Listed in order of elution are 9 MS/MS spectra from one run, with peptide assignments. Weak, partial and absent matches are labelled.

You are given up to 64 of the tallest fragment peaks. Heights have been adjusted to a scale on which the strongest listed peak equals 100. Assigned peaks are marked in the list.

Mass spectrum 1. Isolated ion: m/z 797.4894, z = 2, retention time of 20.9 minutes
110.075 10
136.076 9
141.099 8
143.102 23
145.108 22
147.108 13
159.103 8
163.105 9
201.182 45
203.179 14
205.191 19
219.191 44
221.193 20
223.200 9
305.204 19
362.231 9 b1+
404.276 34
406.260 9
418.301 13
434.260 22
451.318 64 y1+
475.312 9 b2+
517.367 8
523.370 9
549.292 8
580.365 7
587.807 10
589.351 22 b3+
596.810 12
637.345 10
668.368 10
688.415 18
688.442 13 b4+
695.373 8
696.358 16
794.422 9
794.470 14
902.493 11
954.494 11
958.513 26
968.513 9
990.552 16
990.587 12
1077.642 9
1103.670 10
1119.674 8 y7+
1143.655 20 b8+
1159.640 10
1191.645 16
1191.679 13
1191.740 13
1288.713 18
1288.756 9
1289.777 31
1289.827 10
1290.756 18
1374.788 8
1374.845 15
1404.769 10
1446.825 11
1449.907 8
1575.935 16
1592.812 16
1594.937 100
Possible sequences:
1. (+304.21)-GLNVVNQ(+0.98)IK(+304.21) (speculative, 25%)
2. (+304.21)-GLNVVN(+0.98)QIK(+304.21) (speculative, 20%)
Same sequence; the site is what is uncertain.

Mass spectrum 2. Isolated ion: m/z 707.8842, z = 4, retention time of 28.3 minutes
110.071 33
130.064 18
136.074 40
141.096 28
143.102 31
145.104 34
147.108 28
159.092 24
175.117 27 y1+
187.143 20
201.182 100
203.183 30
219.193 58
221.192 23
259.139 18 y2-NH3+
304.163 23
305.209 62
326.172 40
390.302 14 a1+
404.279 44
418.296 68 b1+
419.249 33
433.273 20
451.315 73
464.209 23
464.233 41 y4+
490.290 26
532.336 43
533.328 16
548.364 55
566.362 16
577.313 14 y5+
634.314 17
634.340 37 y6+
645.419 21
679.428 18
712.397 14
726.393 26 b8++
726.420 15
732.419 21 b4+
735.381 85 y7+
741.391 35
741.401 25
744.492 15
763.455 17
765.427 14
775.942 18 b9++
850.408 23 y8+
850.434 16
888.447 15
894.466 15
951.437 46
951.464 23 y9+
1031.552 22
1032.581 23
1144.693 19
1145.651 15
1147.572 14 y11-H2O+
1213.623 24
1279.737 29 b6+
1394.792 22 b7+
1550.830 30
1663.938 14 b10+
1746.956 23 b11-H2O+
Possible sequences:
1. (+304.21)-IQADK(+304.21)DN(+0.98)GVITITDTGIGMTR (good, 95%)
Intensity explained: 28%

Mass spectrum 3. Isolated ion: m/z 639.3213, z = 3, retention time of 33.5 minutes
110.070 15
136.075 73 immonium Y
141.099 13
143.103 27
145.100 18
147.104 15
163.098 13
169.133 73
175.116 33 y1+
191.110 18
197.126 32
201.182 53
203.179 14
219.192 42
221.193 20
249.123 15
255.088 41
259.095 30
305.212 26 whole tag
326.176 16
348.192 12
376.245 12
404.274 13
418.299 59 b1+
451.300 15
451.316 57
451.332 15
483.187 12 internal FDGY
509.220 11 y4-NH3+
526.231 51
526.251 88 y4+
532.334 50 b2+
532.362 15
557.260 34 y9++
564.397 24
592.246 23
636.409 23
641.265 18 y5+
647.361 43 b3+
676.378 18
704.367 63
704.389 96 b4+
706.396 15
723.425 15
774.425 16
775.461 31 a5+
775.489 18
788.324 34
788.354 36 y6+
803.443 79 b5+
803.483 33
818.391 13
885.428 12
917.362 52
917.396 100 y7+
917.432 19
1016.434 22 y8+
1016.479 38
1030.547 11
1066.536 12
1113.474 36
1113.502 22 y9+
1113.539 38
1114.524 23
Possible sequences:
1. (+304.21)-LNN(+0.98)GVPVEFDGYMR (firm, 98%)
Intensity explained: 41%

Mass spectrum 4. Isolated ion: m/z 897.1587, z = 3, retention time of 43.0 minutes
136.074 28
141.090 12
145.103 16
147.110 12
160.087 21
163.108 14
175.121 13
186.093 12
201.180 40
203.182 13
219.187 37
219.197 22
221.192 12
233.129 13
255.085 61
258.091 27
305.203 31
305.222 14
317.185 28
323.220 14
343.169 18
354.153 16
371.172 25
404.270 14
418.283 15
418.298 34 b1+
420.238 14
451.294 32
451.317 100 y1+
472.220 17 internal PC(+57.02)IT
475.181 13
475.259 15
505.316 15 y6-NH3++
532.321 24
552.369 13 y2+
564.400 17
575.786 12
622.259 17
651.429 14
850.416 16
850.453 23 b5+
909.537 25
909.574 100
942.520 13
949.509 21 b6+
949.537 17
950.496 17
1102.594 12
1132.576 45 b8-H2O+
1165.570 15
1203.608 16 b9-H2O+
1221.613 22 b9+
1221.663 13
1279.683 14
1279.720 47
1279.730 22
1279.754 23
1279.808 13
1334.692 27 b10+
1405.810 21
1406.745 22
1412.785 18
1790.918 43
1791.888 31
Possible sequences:
1. (+304.21)-LSC(+57.02)GQVNSALAPC(+57.02)ITFLTK(+304.21) selected as M+1 (good, 90%)
Intensity explained: 22%; Organism: Arachis hypogaea

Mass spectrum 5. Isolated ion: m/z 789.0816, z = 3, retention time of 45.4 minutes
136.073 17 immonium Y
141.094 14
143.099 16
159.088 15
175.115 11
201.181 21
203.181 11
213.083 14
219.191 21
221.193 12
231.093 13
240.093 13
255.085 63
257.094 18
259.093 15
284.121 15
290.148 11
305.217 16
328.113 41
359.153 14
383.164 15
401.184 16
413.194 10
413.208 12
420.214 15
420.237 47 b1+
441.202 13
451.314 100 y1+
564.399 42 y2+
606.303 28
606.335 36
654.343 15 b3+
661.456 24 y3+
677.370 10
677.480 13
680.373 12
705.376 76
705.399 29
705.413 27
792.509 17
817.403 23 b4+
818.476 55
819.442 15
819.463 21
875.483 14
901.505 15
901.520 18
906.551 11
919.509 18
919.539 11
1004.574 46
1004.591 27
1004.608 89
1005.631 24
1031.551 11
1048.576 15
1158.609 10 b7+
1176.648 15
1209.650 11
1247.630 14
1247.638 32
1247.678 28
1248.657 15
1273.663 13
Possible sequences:
1. (+304.21)-DSFYVELDFPADPIK(+304.21) selected as M+1 (good, 90%)
Intensity explained: 19%

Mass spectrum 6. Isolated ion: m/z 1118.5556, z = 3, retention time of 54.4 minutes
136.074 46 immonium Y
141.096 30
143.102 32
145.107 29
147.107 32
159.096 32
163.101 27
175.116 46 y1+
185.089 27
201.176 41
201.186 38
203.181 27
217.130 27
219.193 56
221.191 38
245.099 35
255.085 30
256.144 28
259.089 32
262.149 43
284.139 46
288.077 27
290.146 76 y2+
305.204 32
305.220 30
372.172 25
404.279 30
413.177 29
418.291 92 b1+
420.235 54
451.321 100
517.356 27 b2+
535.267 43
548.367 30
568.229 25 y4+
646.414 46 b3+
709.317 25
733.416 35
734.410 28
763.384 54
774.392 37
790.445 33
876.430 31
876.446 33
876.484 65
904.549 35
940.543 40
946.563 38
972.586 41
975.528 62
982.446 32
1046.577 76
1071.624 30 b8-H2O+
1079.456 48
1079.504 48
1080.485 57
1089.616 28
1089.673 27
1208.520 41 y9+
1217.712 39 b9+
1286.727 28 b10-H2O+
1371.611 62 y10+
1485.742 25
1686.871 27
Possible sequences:
1. (+304.21)-LVESGISVQSYNGDLLYEPWEVYDDR selected as M+3 (fair, 70%)
2. (+304.21)-LVESGISVQSYN(+0.98)GDLLYEPWEVYDDR selected as M+2 (speculative, 10%)
A deamidated peptide is hard to tell from a heavier isotope of the unmodified one.

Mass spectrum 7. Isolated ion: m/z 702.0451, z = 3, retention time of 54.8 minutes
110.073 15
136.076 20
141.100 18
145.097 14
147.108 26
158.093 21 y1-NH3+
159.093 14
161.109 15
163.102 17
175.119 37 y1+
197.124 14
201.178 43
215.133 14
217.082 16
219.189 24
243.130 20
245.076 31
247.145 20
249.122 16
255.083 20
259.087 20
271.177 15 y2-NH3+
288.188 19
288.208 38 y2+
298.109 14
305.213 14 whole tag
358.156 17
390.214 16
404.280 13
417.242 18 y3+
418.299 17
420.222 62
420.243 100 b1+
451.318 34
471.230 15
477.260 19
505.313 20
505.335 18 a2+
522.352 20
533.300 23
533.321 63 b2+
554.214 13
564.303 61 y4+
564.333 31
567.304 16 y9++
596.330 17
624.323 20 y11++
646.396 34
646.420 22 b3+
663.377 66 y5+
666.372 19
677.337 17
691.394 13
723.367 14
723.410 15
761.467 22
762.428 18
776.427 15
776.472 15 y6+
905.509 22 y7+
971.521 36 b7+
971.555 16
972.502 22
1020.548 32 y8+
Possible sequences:
1. (+304.21)-DLINN(-17.03)GGLDELVFELR (speculative, 35%)
2. (+304.21)-DLIN(-17.03)NGGLDELVFELR (speculative, 35%)
Same sequence; the site is what is uncertain.

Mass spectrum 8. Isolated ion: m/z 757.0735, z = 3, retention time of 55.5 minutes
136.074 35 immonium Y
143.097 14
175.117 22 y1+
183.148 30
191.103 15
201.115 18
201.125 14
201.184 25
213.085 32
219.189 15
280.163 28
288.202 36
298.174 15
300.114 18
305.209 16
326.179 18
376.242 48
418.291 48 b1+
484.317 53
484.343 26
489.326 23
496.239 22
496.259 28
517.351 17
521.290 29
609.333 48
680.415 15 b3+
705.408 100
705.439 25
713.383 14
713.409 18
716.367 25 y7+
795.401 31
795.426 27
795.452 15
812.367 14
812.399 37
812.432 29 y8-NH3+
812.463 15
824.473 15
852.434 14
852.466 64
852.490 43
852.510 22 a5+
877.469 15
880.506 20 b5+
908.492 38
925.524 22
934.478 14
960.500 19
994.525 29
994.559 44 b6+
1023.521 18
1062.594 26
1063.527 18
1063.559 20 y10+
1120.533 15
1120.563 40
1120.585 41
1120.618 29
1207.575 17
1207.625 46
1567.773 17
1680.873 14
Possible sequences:
1. (+304.21)-LVYEANPLSFIVEQAGGR selected as M+2 (tentative, 40%)

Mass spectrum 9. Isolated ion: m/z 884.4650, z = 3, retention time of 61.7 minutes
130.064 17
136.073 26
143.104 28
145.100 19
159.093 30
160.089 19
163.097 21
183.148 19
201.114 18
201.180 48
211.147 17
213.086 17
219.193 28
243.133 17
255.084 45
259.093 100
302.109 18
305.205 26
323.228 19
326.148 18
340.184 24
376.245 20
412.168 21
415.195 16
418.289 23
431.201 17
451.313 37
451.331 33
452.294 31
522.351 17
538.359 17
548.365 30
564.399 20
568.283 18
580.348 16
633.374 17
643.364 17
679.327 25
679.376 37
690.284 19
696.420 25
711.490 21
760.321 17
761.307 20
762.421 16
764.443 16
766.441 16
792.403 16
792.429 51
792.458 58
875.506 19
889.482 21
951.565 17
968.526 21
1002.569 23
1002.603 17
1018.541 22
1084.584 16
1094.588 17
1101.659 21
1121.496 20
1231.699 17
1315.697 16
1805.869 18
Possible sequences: unknown

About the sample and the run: This one is from Arachis hypogaea. The digestion used trypsin. Mass spectrometer: TripleTOF 5600.